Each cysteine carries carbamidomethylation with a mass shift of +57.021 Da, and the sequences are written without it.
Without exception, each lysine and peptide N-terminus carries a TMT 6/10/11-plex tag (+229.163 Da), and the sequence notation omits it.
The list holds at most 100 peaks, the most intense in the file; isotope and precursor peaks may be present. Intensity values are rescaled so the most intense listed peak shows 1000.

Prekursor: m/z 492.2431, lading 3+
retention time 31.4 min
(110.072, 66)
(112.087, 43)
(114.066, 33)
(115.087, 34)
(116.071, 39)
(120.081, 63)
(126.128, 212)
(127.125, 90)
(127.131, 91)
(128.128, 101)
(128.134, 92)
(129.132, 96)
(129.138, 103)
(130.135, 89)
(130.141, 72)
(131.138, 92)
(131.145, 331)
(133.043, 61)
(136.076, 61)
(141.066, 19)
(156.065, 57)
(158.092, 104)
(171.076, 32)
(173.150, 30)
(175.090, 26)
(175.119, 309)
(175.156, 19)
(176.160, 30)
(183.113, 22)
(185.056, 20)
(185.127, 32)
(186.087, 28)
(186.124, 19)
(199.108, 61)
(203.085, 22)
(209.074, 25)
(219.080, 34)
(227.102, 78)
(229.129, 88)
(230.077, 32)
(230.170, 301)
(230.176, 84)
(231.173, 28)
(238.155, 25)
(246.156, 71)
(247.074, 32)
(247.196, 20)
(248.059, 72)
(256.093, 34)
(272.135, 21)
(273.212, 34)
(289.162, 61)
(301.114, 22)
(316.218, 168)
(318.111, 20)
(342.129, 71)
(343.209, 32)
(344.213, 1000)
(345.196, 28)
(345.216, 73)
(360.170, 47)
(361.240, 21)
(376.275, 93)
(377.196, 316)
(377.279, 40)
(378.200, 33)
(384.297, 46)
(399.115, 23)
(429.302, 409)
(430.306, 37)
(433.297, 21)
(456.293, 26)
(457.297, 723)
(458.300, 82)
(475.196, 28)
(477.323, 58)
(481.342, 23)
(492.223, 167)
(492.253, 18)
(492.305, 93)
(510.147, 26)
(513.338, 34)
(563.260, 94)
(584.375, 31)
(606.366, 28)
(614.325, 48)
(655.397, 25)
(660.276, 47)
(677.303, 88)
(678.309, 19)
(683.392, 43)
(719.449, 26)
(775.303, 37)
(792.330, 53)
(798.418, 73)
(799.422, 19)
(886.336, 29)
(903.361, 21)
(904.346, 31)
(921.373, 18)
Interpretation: NIPEDNADMAR, 0.99
PTMs: only the fixed ones | Elemental formula: C57[13C]4H100N17[15N]O22S | Matched intensity: 76% | Source protein: Bifunctional purine biosynthesis protein ATIC (ATIC, P31939) | Location: 80-90 | Precursor neutral mass: 1473.707 Da | Stretches of unproven order: A7-D8
Fragment matches:
175.119	y1
246.156	y2
377.196	y3
563.260	y5
677.303	y6
792.330	y7
921.373	y8
344.213	b1
457.297	b2
683.392	b4
798.418	b5
158.092	y1-NH3
229.129	y2-NH3
360.170	y3-NH3
475.196	y4-NH3
660.276	y6-NH3
775.303	y7-NH3
903.361	y8-H2O
904.346	y8-NH3
316.218	a1
429.302	a2
655.397	a4
175.090	int. MA-CO
186.087	int. NA
199.108	int. PE-CO
203.085	int. MA
219.080	int. DM-CO
227.102	int. PE
230.077	int. DN
247.074	int. DM
301.114	int. DNA
318.111	int. ADM
342.129	int. PED
112.087	Imm-R-NH3
230.170	whole tag
126.128	reporter ion
127.125	reporter ion
127.131	reporter ion
128.128	reporter ion
128.134	reporter ion
129.132	reporter ion
129.138	reporter ion
130.135	reporter ion
130.141	reporter ion
131.138	reporter ion
131.145	reporter ion
231.173	whole tag M+1
345.216	b1 M+1
378.200	y3 M+1
430.306	a2 M+1
458.300	b2 M+1
678.309	y6 M+1
799.422	b5 M+1

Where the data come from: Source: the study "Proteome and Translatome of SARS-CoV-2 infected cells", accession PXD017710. The sample under study is from Homo sapiens. Recorded for this sample: run type: fraction series; material: cells; fraction: 1. Proteolytic enzyme: trypsin. Spectra from Q Exactive HF, fragmentation method HCD.